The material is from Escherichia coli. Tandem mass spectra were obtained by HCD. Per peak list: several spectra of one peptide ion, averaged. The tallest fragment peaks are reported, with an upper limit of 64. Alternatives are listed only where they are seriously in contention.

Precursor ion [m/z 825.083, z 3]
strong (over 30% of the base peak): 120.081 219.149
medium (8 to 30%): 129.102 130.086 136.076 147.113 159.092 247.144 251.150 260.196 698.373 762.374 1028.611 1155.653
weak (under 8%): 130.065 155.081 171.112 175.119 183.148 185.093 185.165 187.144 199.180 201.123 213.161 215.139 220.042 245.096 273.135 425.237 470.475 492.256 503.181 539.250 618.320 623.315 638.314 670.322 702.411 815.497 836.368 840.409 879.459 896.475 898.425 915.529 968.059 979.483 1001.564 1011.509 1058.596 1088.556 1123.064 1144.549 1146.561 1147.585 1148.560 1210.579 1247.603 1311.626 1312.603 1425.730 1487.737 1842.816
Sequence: NWQQLWMETTPGWLNSLQLK
Probability correct: 90%
Formula: C114H169N29O31S | Share of listed intensity explained: 20% | Cleavages seen: 7 of 19 | Protein match: AsmA family protein YicH (yicH, P31433) | Residues: 366-385 | Taxon: Escherichia coli
Matched peaks:
147.113 → y(1)
260.196 → y(2)
702.411 → y(6)
815.497 → y(7)
1058.596 → y(9)
1155.653 → y(10)
670.322 → b(5)
129.102 → y(1)-H2O
130.086 → y(1)-NH3
273.135 → a(2)
159.092 → Imm-W